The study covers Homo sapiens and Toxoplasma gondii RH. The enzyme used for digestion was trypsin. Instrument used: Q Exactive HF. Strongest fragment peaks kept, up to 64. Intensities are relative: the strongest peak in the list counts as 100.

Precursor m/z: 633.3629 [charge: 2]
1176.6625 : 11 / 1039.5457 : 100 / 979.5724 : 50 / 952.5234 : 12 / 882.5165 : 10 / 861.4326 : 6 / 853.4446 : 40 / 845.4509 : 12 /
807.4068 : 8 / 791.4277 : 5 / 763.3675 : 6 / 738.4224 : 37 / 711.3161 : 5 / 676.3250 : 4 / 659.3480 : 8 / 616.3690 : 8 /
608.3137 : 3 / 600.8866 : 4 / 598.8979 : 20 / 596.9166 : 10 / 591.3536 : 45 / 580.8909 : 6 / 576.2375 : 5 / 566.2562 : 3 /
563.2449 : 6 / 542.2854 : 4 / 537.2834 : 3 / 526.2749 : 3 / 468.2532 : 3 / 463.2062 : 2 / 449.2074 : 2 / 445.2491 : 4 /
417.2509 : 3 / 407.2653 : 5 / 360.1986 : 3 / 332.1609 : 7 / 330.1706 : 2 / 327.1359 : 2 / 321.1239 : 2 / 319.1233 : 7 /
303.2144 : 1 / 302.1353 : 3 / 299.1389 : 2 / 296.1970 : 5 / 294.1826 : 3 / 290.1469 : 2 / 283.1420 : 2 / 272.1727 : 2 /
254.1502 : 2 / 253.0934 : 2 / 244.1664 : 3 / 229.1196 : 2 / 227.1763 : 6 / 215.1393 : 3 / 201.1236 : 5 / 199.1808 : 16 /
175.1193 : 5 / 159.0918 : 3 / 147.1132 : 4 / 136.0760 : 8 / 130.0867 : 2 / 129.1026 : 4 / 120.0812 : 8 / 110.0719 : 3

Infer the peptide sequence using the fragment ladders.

The 2+ precursor at m/z 633.3629 corresponds to a neutral mass of 1264.711 Da.

y ladder, read from the C-terminal end, beginning with water plus a proton (19.018):
y1 147.1132: +128.0954 = K
y3 407.2653: +260.1521 = possibly F + L/I
y5 591.3536: +184.0883 = possibly P + S
y6 738.4224: +147.0688 = F
y7 853.4446: +115.0222 = D
y8 952.5234: +99.0788 = V
y9 1039.5457: +87.0223 = S
Taking the last y ion from MH+ leaves 226.17 = perhaps L/I + L/I

Together the steps give <gap 226.17>SVDF<gap 184.0883><gap 260.1521>K, with each open stretch written as its mass.

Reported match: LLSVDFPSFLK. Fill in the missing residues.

LL weighs 226.168, for the gap of 226.17.
PS weighs 184.085, for the gap of 184.0883.
FL weighs 260.152, for the gap of 260.1521.
Peptide mass: 1264.707 Da (calculated).

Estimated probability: 99%
Matched peaks:
| m/z | ion |
|---|---|
| 120.0812 | imm. F |
| 129.1026 | y1-H2O |
| 130.0867 | y1-NH3 |
| 147.1132 | y1 |
| 199.1808 | a2 |
| 201.1236 | LS internal |
| 227.1763 | b2 |
| 296.1970 | b3-H2O |
| 302.1353 | SVD internal |
| 332.1609 | FPS internal |
| 407.2653 | y3 |
| 445.2491 | PSFL internal |
| 449.2074 | SVDF internal |
| 468.2532 | y8-NH3^2 |
| 591.3536 | y5 |
| 738.4224 | y6 |
| 853.4446 | y7 |
| 952.5234 | y8 |
| 1039.5457 | y9 |